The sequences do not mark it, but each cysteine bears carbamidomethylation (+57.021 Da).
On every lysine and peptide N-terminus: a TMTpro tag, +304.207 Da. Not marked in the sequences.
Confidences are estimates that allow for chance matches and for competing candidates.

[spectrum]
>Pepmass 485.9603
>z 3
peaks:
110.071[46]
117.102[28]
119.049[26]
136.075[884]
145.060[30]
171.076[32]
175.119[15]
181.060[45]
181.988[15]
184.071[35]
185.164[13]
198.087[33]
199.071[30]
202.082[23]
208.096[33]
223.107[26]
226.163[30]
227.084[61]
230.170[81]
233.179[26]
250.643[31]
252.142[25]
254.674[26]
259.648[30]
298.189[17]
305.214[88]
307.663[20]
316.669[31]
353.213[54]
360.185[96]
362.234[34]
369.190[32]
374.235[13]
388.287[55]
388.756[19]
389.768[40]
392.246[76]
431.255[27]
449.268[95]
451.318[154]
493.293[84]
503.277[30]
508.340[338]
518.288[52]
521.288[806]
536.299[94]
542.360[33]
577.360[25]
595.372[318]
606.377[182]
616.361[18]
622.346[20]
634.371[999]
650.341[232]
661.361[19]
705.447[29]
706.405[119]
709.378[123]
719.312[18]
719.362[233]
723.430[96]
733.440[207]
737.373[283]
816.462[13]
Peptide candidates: {"SELVQSGK": "99%"}
Mods: only the fixed ones
Theoretical neutral mass: 1454.8590 Da
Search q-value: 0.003
Precursor neutral mass: 1454.859 Da
Termini: one end was not made by the enzyme
Residues whose order the peaks leave open: none
Explained peaks:
int SG: 145.060
y(1)²⁺: 226.163
y(2)²⁺: 254.674
y(3)²⁺: 298.189
intact tag: 305.214
y(4)-H2O²⁺: 353.213
b(1): 392.246
y(1): 451.318
a(2): 493.293
b(2)-H2O: 503.277
y(2): 508.340
b(2): 521.288
y(3)-H2O: 577.360
y(3): 595.372
a(3): 606.377
b(3)-H2O: 616.361
b(3): 634.371
a(4): 705.447
y(4)-NH3: 706.405
y(4): 723.430
b(4): 733.440

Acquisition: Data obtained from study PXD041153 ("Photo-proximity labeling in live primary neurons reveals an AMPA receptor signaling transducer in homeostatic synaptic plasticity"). The analysed material came from Rattus norvegicus. Sample conditions: material: primary neurons. Peptides were produced with trypsin as the protease. Instrument used: Orbitrap Exploris 480. Fragment m/z values are singly charged equivalents where a charge could be assigned, and as recorded otherwise.